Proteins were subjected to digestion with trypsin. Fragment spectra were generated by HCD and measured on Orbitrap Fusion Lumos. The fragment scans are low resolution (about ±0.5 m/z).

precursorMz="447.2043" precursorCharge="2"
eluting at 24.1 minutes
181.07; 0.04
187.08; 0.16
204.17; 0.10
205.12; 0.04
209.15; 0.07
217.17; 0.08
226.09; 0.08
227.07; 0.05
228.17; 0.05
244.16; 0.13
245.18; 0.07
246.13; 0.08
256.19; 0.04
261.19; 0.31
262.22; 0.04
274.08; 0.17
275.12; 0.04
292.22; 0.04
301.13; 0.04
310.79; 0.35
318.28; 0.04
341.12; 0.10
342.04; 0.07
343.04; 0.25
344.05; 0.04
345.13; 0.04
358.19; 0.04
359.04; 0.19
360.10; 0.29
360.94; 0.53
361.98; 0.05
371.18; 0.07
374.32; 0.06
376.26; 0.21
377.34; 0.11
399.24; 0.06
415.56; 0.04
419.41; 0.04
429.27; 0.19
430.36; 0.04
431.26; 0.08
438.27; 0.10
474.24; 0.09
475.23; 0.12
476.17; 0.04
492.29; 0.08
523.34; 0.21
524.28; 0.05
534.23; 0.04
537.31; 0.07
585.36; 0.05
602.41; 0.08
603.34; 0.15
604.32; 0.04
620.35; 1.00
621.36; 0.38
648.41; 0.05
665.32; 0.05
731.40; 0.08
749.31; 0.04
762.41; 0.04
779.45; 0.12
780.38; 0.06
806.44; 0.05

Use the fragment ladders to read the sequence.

Precursor: m/z 447.2043; charge: 2+; neutral mass: 892.394 Da.

From the C-terminus, the y series, with water plus one proton (19.018) as its origin:
y2 261.19: +242.17 = a gap that could be E + L/I, or K/Q + N
y3 376.26: +115.07 = D
y4 523.34: +147.08 = F
y5 620.35: +97.01 = P
y6 749.31: +128.96 = E
y7 806.44: +57.13 = G
Delta (MH+ - last y): 86.96 = S

Reading from the N-terminal end, the b series starts at a proton (1.007):
b(n) 274.08: +273.07 = a gap that could be S + W
b(n) 371.18: +97.10 = P

What the steps support is SGEPFD<gap 242.17>; they leave the rest open.

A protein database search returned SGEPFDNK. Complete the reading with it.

242.17 = NK (calculated 242.138)
The peptide's calculated mass is 892.393 Da.

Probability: 99%
What each peak is: 244.16 (y_2-NH3); 246.13 (a_3); 256.19 (b_3-H2O); 261.19 (y_2); 274.08 (b_3); 310.79 (y_5++); 358.19 (y_3-H2O); 371.18 (b_4); 376.26 (y_3); 438.27 (prec-H2O++); 523.34 (y_4); 524.28 (y_4 M+1); 602.41 (y_5-H2O); 603.34 (y_5-NH3); 604.32 (y_5-NH3 M+1); 620.35 (y_5); 621.36 (y_5 M+1); 731.40 (y_6-H2O); 749.31 (y_6); 806.44 (y_7)